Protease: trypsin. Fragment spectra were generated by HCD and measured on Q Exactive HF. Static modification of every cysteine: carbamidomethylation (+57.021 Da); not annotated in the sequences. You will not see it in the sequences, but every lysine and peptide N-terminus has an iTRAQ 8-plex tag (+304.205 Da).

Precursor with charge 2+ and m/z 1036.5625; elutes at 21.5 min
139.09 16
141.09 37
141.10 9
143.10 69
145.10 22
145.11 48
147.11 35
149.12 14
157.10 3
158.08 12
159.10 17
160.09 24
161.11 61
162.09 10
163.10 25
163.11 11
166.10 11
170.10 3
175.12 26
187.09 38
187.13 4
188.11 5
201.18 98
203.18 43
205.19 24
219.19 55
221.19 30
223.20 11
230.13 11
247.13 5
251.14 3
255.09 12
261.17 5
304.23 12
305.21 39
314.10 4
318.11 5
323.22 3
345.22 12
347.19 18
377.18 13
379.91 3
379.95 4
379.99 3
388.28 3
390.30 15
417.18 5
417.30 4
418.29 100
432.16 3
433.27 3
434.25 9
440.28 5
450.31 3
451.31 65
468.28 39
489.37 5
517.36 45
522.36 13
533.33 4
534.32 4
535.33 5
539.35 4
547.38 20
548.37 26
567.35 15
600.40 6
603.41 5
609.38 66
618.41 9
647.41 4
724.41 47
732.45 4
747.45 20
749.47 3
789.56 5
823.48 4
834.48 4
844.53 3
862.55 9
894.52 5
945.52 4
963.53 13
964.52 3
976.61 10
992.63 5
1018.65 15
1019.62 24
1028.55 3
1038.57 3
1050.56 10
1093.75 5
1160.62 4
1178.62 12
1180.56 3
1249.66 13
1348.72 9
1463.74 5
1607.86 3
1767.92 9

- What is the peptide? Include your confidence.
  LVTESESQAVN(deam)SAK
Match confidence: 99%
Also possible: none found

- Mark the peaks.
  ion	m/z
intact tag	305.21
a1	390.30
b1	418.29
y1	451.31
a2	489.37
b2	517.36
y2	522.36
b3-H2O	600.40
y3	609.38
b3	618.41
y4	724.41
b4	747.45
y5	823.48
b5	834.48
y6	894.52
b6-H2O	945.52
b6	963.53
b7	1050.56
b8-H2O	1160.62
b8	1178.62
b9	1249.66
b10	1348.72
b11	1463.74

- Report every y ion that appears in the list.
  y1, y2, y3, y4, y5 and y6.

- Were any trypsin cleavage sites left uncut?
  Missed cleavages: none.

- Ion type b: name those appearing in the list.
  b1, b2, b3, b4, b5, b6, b7, b8, b9, b10 and b11.

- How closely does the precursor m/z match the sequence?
  The computed m/z is 1036.5702; the error is therefore -7.4 ppm.